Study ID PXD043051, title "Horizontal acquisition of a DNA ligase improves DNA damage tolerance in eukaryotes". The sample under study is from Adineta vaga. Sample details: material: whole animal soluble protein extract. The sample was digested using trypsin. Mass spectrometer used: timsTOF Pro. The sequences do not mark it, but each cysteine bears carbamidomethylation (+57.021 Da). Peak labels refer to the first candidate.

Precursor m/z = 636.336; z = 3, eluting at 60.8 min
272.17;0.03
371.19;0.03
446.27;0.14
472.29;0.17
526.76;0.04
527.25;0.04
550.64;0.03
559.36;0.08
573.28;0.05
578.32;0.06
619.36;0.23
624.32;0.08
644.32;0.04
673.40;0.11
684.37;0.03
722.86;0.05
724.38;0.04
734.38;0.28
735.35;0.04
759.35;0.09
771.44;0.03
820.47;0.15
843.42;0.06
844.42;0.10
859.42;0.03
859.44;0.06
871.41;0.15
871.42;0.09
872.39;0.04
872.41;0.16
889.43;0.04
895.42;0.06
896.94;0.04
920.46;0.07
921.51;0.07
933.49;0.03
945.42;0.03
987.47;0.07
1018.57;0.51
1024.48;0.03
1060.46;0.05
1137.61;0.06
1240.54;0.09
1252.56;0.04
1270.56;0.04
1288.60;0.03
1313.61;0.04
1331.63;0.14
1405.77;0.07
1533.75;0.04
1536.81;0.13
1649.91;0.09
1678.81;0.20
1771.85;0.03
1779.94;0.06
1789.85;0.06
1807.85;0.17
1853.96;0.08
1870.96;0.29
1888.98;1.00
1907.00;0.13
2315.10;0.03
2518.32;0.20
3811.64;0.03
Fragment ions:
- 371.19: b_3
- 446.27: y_4
- 550.64: y_14+++
- 559.36: y_5
- 578.32: y_10++
- 673.40: y_6
- 722.86: b_12-NH3++
- 735.35: b_6-NH3
- 820.47: y_7
- 871.42: b_7-H2O
- 872.41: b_7-NH3
- 889.43: b_7
- 921.51: y_8
- 1018.57: y_9
- 1137.61: y_10-H2O
- 1331.63: b_11-NH3
- 1405.77: y_12
- 1536.81: y_13
- 1649.91: y_14
- 1907.00: precursor
Candidate: QELMHLHPTFNLLSAR 0.99
Mods: none | Elemental formula: C85H135N25O23S | Calculated mass: 1905.9883 Da | Explained intensity: 33% | Residues the ladder does not order: Q1-E2, H5-L6, L13-R16